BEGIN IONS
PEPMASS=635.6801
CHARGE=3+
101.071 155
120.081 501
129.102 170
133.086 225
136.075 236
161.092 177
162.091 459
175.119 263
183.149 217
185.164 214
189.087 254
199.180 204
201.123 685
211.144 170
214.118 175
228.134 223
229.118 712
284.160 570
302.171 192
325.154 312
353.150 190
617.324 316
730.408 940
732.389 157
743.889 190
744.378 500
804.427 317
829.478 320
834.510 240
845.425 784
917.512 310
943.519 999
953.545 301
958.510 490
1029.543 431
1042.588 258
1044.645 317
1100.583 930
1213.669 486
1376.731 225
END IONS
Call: TSLVQYLAAITGHEFVR
ID confidence: confident
Modified residues: none
Precursor error: +1.5 ppm
Matched intensity: 51%
Cleavages seen: 10 of 16
Measured neutral mass: 1904.018 Da
Order not shown by the fragments: T1-S2, V4-Q5, G12-V16
Fragment assignments: {"1100.583": "y10", "845.425": "y7", "201.123": "internal SL", "284.160": "b3-18", "120.081": "immonium F", "744.378": "y6", "958.510": "y8", "1213.669": "y11", "1029.543": "y9", "175.119": "y1", "1042.588": "b10-18", "189.087": "b2", "136.075": "immonium Y", "1376.731": "y12", "228.134": "internal VQ", "302.171": "b3", "743.889": "y13-18^2", "161.092": "a2", "101.071": "immonium Q"}

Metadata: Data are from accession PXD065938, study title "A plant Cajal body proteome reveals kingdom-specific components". The sample originates from Nicotiana benthamiana. Sample conditions: material: leaf nuclear fractions and isolated Cajal bodies; extract: fluorescence-activated sorted nuclei and particles, crosslink reversed; method: label-free, Orbitrap Exploris 480, top20 HCD; pooled peak list. Digestion enzyme: trypsin. Processing: isotope clusters collapsed and converted to charge 1; other peaks left as measured.